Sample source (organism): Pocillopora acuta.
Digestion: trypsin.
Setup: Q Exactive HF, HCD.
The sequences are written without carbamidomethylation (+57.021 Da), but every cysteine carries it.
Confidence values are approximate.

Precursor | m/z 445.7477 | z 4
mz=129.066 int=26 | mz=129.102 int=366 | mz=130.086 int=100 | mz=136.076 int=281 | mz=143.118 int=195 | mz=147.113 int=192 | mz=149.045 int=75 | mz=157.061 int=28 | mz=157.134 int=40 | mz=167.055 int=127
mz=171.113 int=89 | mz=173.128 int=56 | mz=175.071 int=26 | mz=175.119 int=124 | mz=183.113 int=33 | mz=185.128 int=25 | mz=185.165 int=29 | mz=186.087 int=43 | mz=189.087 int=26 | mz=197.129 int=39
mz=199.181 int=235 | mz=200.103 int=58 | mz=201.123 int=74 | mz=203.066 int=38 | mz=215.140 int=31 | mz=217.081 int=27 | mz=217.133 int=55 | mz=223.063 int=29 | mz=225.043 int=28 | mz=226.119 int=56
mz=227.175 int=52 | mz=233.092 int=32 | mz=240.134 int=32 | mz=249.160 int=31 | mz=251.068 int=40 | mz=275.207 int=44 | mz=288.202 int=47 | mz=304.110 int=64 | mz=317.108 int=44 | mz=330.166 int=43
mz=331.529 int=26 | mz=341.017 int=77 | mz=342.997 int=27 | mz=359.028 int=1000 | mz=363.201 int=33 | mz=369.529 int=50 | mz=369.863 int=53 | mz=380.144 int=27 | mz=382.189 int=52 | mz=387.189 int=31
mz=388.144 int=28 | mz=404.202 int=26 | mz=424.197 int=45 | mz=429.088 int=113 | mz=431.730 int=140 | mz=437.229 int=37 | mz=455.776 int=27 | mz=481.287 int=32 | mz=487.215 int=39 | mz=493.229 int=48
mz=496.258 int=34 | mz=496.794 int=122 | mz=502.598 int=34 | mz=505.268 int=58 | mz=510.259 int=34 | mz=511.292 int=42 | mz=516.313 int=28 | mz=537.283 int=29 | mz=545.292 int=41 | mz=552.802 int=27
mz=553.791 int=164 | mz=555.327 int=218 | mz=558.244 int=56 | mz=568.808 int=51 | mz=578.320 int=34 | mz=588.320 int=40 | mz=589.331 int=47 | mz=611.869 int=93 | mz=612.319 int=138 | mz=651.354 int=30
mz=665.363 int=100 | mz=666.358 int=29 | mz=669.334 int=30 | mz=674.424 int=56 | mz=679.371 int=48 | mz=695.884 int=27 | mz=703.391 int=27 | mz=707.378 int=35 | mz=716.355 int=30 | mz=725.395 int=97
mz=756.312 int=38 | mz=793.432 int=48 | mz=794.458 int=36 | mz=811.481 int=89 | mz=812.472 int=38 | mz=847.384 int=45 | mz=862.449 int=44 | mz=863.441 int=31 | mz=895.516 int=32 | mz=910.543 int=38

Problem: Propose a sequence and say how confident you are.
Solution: AVSDNALAQVHSAIQKK
Match confidence: 0.99

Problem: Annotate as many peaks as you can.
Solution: 147.113 -> y1+, 275.207 -> y2+, 674.424 -> y6+, 811.481 -> y7+, 910.543 -> y8+, 455.776 -> y8++, 555.327 -> y10++, 611.869 -> y11++, 537.283 -> y15+++, 171.113 -> b2+, 487.215 -> b5+, 558.244 -> b6+, 553.791 -> b11++, 545.292 -> b16+++, 129.102 -> y1-H2O+, 130.086 -> y1-NH3+, 794.458 -> y7-NH3+, 511.292 -> y9-NH3++, 695.884 -> y13-NH3++, 240.134 -> b3-H2O+, 143.118 -> a2+, 317.108 -> int. SDN, 388.144 -> int. SDNA

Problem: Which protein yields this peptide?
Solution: Rootletin-like coiled-coil domain-containing protein (pdam_00009995, A0A3M6V0K0, Pocillopora damicornis), residues 535 to 551.

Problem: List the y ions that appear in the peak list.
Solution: y1, y2, y6, y7, y8, y10, y11 and y15.

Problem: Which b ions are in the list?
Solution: b2, b5, b6, b11 and b16.

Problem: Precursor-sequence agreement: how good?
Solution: Theory gives m/z 445.7483; the error is then -1.2 ppm.